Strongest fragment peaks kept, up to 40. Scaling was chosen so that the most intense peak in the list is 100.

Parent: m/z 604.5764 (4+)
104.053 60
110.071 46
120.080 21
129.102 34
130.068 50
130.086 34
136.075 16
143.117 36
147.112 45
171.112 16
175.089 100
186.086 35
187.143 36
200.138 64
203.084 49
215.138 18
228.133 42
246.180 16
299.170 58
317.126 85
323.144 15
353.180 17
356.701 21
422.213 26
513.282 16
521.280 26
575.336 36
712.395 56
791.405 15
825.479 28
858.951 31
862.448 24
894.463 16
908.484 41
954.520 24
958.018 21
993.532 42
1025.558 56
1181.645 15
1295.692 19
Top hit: MANLAVVGGHAVNGVAEIHSEIVK
Assignment confidence: very high
Elemental formula: C105H175N31O32S; Calculated monoisotopic mass: 2414.2740 Da; Bonds covered: 15 of 23; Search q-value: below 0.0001; Measured neutral mass: 2414.276 Da
Annotated peaks:
104.053 60 imm. M
110.071 46 imm. H
120.080 21 n/a
129.102 34 y1-H2O
130.068 50 n/a
130.086 34 y1-NH3
136.075 16 n/a
143.117 36 AV-CO internal
147.112 45 y1
171.112 16 AV internal
175.089 100 a2
186.086 35 AN internal
187.143 36 n/a
200.138 64 NL-CO internal
203.084 49 b2
215.138 18 n/a
228.133 42 NL internal
246.180 16 y2
299.170 58 ANL internal
317.126 85 b3
323.144 15 GGHA internal
353.180 17 n/a
356.701 21 y6²⁺
422.213 26 HAVN internal
513.282 16 y9²⁺
521.280 26 n/a
575.336 36 y5
712.395 56 y6
791.405 15 n/a
825.479 28 y7
858.951 31 y17²⁺
862.448 24 n/a
894.463 16 n/a
908.484 41 y18²⁺
954.520 24 y8
958.018 21 y19²⁺
993.532 42 y20²⁺
1025.558 56 y9
1181.645 15 y11
1295.692 19 y12

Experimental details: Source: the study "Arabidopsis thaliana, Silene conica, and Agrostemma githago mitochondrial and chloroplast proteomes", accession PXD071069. Experimental condition: organism: Arabidopsis thaliana; strain: Col-0; material: purified chloroplasts from rosette leaves; time: about 9 weeks after sowing; medium: potting mix, short day (10 h light); extract: PreOmics iST lysis, S-trap tryptic digest. Protease used: trypsin. Spectra were acquired by HCD fragmentation; the instrument was Q Exactive HF.